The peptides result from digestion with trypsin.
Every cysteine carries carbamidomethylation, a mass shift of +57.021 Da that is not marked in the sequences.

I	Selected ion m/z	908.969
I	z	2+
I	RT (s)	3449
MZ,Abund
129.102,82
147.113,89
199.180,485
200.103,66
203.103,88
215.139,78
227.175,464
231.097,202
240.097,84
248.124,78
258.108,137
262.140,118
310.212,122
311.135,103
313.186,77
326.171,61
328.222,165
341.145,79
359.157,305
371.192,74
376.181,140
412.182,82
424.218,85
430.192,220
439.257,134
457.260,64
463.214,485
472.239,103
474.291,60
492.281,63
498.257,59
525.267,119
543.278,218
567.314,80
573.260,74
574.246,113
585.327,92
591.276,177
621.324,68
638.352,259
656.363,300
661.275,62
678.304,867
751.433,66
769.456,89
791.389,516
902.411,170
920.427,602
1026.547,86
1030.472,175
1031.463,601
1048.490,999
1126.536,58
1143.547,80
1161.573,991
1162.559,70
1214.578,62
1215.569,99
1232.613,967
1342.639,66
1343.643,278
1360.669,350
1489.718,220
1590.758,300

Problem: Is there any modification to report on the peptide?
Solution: No, nothing to report.

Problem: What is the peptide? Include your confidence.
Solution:
- LLTEQAIQELSQSNDK	99%

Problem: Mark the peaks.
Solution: 129.102 y1-H2O; 147.113 y1; 199.180 a2; 200.103 internal-QA; 203.103 internal-TE-CO; 215.139 internal-LT; 227.175 b2; 231.097 internal-TE; 240.097 internal-EQ-H2O; 258.108 internal-EQ; 262.140 y2; 310.212 b3-H2O; 313.186 internal-QAI; 328.222 b3; 359.157 y3-NH3; 371.192 internal-IQE; 376.181 y3; 430.192 internal-TEQA; 439.257 b4-H2O; 457.260 b4; 463.214 y4; 472.239 internal-LTEQ; 567.314 b5-H2O; 573.260 y5-H2O; 574.246 y5-NH3; 585.327 b5; 591.276 y5; 638.352 b6-H2O; 656.363 b6; 661.275 y6-NH3; 678.304 y6; 751.433 b7-H2O; 791.389 y7; 920.427 y8; 1026.547 b9; 1030.472 y9-H2O; 1031.463 y9-NH3; 1048.490 y9; 1161.573 y10; 1232.613 y11; 1343.643 y12-NH3; 1360.669 y12; 1489.718 y13; 1590.758 y14

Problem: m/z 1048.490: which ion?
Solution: That's y9 at m/z 1048.490, in other words the last 9 residues (QELSQSNDK), charge 1+.

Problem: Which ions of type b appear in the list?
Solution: b2, b3, b4, b5, b6 and b9.

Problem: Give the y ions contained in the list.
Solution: y1, y2, y3, y4, y5, y6, y7, y8, y9, y10, y11, y12, y13 and y14.